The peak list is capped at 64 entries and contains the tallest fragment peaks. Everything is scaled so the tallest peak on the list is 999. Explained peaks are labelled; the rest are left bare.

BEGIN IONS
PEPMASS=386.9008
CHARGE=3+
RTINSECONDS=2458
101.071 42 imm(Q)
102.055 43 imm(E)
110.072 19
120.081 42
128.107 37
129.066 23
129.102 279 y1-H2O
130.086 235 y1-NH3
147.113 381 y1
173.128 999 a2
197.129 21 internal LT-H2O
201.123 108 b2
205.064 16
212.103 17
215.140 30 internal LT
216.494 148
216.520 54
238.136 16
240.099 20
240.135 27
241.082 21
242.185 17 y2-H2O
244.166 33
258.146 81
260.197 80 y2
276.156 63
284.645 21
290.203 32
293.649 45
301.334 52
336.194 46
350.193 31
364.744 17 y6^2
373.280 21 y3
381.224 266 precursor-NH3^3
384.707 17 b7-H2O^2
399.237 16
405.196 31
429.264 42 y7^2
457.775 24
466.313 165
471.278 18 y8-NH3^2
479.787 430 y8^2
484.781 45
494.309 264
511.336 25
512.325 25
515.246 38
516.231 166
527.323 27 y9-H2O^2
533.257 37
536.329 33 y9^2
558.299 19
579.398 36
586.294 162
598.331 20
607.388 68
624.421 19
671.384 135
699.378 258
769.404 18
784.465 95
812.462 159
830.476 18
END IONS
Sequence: SLTERAQLLK, confident
Formula: C50H91N15O16
Calculated monoisotopic mass: 1157.6768 Da
Backbone bonds with an ion: 7 of 9
From protein: Phospholipid-transporting ATPase IA (Atp8a1, P70704)
Protein positions: 1102-1111
Organism: Mus musculus
Observed mass: 1157.681 Da
Stretches of unproven order: R5-Q7

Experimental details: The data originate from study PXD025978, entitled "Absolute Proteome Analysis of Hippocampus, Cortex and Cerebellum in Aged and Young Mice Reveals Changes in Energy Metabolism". Sample species: Mus musculus. Sample conditions: strain: C57BL/10J; extract: SDS lysate, MED FASP LysC and trypsin digest. Protease: trypsin. Run on Q Exactive HF, fragmented with HCD.